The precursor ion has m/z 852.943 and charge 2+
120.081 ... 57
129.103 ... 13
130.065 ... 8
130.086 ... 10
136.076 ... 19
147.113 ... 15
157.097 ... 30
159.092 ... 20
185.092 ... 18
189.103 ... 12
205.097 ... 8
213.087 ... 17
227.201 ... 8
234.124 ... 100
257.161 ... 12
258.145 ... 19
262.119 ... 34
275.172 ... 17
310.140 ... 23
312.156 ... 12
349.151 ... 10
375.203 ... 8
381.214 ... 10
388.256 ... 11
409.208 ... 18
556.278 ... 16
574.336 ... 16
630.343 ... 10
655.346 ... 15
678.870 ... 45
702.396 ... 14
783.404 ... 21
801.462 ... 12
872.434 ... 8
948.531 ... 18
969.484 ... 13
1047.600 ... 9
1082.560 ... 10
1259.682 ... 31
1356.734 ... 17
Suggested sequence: [+57.0215]-GFSPPDVFVQWLQK
Confidence in the match: 70%
Competing matches: other, probability 30%
Fragment annotation:
120.081: imm F
129.103: y1-H2O+
130.086: y1-NH3+
147.113: y1+
157.097: int(SP-CO)
159.092: imm W
185.092: int(SP)
213.087: int(PD)
234.124: a2+
257.161: y2-H2O+
258.145: y2-NH3+
262.119: b2+
275.172: y2+
310.140: int(PPD)
312.156: int(PDV)
349.151: b3+
375.203: int(FVQ)
388.256: y3+
409.208: int(PPDV)
556.278: int(PPDVF)
574.336: y4+
630.343: y10++
655.346: int(PPDVFV)
678.870: y11++
702.396: y5+
801.462: y6+
948.531: y7+
1047.600: y8+
1259.682: y10+
1356.734: y11+

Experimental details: Organism(s): Canis lupus familiaris. Serum from healthy and Leishmania-infected dogs was pooled and processed by enrichment and fractionation to build a DDA spectral library for later SWATH-MS. Sample conditions: material: serum; extract: SCX elution 100 mM NH4HCO3. The peptides come from proteins digested with trypsin. MS/MS acquired on Q Exactive.